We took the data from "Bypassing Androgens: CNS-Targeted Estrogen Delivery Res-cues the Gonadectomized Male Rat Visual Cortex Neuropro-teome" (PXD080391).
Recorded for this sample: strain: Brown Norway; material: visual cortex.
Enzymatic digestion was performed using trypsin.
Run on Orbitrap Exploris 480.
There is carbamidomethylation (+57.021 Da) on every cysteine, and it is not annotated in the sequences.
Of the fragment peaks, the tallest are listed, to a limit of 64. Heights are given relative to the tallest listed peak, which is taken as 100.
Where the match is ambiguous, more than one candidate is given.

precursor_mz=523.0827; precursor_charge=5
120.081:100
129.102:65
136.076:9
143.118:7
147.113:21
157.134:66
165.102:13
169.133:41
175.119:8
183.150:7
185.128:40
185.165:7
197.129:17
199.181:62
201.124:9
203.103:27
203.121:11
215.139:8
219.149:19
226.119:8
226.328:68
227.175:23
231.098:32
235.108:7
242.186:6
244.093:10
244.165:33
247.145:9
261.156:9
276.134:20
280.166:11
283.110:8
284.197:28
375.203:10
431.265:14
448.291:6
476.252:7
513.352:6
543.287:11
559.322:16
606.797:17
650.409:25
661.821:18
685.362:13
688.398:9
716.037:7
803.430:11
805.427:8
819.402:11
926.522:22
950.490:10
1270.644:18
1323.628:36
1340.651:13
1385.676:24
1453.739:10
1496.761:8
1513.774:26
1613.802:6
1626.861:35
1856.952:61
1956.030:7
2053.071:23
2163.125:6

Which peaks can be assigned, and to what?
147.113 y1 +K, 244.165 y2 +P, 513.352 y4 +RI, 650.409 y5 +H, 926.522 y7 +FE, 1270.644 y10 +QTD, 1385.676 y11 +D, 1513.774 y12 +K, 1626.861 y13 +L, 1856.952 y15 +TE, 1956.030 y16 +V, 2053.071 y17 +P, 185.128 b2 +AL, 284.197 b3 +V, 431.265 b4 +F, 559.322 b5 +Q, 129.102 y1-18, 1496.761 y12-17, 805.427 y13-17^2+, 2163.125 y18-18, 157.134 a2, 169.133 int. PV-28, 197.129 int. PV, 201.124 int. VT, 203.103 int. TE-28, 219.149 int. VF-28, 226.119 int. QP, 231.098 int. TE, 242.186 int. LK, 244.093 int. DQ, 247.145 int. VF, 276.134 int. FQ, 375.203 int. VFQ, 120.081 imm F

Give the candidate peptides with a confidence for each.
ALVFQPVTELKDQTDFEHRIPK, almost certain

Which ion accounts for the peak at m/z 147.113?
m/z 147.113 = y1; the last residue (K), charge 1+.

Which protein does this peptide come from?
ATP-dependent 6-phosphofructokinase, muscle type (Pfkm, P47858), residues 717 to 738.

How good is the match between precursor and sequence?
Compared with the calculated m/z (523.0834), the error amounts to -1.3 ppm.

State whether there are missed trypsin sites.
2, namely after K11 and R19.